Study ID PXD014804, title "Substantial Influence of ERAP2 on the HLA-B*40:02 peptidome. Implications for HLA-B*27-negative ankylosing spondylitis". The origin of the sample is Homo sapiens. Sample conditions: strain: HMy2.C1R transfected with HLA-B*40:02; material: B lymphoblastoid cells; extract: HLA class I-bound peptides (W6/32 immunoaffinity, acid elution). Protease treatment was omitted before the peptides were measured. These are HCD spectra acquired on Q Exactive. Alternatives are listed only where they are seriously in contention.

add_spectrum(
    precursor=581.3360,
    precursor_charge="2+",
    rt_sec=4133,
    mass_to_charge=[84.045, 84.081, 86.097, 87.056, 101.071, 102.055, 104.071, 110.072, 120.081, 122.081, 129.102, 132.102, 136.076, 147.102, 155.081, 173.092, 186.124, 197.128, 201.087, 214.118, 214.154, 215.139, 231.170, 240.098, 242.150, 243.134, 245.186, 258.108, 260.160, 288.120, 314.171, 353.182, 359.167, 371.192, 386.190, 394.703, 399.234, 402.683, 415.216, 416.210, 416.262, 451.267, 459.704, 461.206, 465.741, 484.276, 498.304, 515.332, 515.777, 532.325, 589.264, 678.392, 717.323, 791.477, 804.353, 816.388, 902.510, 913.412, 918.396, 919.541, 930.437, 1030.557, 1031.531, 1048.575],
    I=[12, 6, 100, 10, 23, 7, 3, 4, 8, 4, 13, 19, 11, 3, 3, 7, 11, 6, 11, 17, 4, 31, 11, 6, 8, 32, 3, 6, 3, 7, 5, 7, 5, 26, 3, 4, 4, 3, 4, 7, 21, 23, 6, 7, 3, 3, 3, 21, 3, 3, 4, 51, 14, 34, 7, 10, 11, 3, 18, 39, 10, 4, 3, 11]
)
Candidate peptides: {"IEQLYVRQL": "99%"}
Elemental formula: C53H88N14O15; Monoisotopic mass: 1160.6554 Da; Error: +1.8 ppm; Intensity explained: 64%; Backbone bonds with an ion: 8 of 8; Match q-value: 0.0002; Precursor neutral mass: 1160.657 Da; Order not fixed by the main ion series: none
Assigned peaks: imm(L/I) 86.097, y5 678.392, y7 919.541, y6 791.477, b2 243.134, a2 215.139, b3 371.192, imm(Q) 101.071, y4 515.332, y3 416.262, y1 132.102, imm(E-H2O) 84.045, y8 1048.575, imm(Y) 136.076, b7 902.510, y2-H2O 242.150, imm(E) 102.055, b3-H2O 353.182, int(EQ) 258.108, int(EQ-H2O) 240.098, b8 1030.557, y3-NH3 399.234, y2 260.160, b4 484.276, int(LYVR) 532.325, y4-NH3 498.304
Probable co-eluting peptide: AELM[Oxidation]QQVNVL (2+, m/z 580.80): b2 201.087, y2 231.170, b3 314.171, b4 461.206, b5 589.264, b6 717.323, b7 816.388, b8 930.437